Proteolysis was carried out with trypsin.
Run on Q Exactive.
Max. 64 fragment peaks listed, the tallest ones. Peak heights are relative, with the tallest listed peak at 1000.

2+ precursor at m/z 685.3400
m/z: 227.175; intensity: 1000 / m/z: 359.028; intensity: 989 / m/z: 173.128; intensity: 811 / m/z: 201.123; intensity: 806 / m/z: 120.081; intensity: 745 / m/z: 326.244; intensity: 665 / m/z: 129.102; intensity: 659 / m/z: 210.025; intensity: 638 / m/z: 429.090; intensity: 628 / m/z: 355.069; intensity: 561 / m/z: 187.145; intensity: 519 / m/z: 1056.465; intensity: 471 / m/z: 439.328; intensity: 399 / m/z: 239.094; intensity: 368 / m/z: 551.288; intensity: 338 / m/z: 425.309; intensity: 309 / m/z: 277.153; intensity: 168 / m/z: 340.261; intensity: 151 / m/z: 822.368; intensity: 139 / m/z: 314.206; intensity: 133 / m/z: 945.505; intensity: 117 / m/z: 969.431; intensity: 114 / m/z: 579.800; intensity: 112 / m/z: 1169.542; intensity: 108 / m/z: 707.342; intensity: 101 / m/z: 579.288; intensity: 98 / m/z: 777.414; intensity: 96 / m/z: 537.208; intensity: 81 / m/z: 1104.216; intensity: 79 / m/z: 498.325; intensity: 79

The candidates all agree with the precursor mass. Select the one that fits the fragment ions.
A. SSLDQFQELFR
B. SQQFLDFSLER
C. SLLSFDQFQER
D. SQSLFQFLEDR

Answer: C
How many b and y ions does each candidate match? 0 for A, 0 for B, 8 for C and 0 for D.

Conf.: 99%
Fragment annotation: {"579.288": "y4", "707.342": "y5", "822.368": "y6", "969.431": "y7", "1056.465": "y8", "1169.542": "y9", "201.123": "b2", "314.206": "b3", "173.128": "a2", "120.081": "imm. F"}